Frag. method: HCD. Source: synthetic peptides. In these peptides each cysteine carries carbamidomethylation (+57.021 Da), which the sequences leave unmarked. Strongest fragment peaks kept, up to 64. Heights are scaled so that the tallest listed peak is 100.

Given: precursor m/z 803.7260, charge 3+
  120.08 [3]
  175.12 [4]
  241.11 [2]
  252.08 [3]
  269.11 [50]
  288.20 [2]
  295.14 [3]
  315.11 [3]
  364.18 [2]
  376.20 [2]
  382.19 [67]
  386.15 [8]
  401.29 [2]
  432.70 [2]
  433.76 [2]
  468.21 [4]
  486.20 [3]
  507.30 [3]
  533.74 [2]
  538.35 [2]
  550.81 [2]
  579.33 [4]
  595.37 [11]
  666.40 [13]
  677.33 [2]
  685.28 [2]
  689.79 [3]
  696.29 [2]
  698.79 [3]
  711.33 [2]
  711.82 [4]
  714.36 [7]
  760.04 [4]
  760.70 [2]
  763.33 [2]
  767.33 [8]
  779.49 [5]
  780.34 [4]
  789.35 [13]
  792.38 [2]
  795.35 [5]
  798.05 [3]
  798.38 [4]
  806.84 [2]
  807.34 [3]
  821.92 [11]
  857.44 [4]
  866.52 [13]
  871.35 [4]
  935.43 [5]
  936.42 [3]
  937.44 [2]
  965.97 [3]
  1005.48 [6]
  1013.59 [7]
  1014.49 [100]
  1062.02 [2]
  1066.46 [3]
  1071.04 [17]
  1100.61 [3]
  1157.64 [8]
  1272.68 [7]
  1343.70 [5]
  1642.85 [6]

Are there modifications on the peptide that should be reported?
No reportable modification.

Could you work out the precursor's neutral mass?
2408.156 Da; that is (m/z − 1.00728) times 3.

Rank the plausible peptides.
MHLPGCAPAMADGSFSLAGHLLR
Confidence: 99%
Alternatives: none

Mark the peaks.
175.12 -> y1, 288.20 -> y2, 401.29 -> y3, 538.35 -> y4, 595.37 -> y5, 666.40 -> y6, 779.49 -> y7, 866.52 -> y8, 433.76 -> y8(2+), 1013.59 -> y9, 507.30 -> y9(2+), 1100.61 -> y10, 550.81 -> y10(2+), 1157.64 -> y11, 579.33 -> y11(2+), 1272.68 -> y12, 1343.70 -> y13, 1642.85 -> y16, 821.92 -> y16(2+), 857.44 -> y17(2+), 965.97 -> y19(2+), 1014.49 -> y20(2+), 1071.04 -> y21(2+), 714.36 -> y21(3+), 269.11 -> b2, 382.19 -> b3, 696.29 -> b6, 767.33 -> b7, 432.70 -> b8(2+), 935.43 -> b9, 468.21 -> b9(2+), 1066.46 -> b10, 533.74 -> b10(2+), 698.79 -> b14(2+), 936.42 -> b19(2+), 1005.48 -> y20-18(2+), 364.18 -> b3-18, 689.79 -> b14-18(2+), 763.33 -> b15-18(2+), 806.84 -> b16-18(2+), 241.11 -> a2, 798.05 -> prec-17(3+), 315.11 -> PGC internal, 386.15 -> PGCA internal, 486.20 -> PAMAD internal, 120.08 -> immonium F, 807.34 -> b16-18(2+)+i